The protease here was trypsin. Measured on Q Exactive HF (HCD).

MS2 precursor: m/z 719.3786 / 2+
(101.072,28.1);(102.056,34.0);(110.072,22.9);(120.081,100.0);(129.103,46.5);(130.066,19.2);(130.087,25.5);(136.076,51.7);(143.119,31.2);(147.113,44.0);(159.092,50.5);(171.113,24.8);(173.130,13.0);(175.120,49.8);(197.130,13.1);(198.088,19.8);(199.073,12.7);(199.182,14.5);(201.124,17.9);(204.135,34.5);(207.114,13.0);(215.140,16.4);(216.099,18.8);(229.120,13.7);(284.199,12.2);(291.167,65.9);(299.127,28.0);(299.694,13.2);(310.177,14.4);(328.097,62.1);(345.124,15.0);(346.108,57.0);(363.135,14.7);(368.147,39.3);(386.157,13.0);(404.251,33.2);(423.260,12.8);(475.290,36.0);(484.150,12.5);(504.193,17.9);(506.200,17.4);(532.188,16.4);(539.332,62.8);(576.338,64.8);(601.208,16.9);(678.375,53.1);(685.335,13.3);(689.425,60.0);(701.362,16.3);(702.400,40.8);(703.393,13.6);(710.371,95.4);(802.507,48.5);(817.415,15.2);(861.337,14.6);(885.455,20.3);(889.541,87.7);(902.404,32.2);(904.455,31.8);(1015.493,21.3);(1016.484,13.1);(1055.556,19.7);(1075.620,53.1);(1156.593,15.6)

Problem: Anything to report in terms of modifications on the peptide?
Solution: Yes. Present: oxidation on M3.

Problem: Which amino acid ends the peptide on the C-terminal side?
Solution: Lysine (K)

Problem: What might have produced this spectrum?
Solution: QSM[Oxidation]WSLLTALSGK
Chance of being right: 99%

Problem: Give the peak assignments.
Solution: 147.113 is y1 +K, 204.135 is y2 +G, 291.167 is y3 +S, 404.251 is y4 +L, 475.290 is y5 +A, 576.338 is y6 +T, 689.425 is y7 +L, 802.507 is y8 +L, 889.541 is y9 +S, 1075.620 is y10 +W, 216.099 is b2 +QS, 363.135 is b3 +M[Oxidation], 129.103 is y1-H2O, 130.087 is y1-NH3, 198.088 is b2-H2O, 199.073 is b2-NH3, 345.124 is b3-H2O, 346.108 is b3-NH3, 532.188 is b4-NH3, 685.335 is b6-CH4SO, 1016.484 is b9-H2O, 101.072 is a1, 710.371 is p-H2O(2+), 173.130 is int(SL-CO), 197.130 is int(LT-H2O), 201.124 is int(SL), 215.140 is int(LT), 159.092 is imm W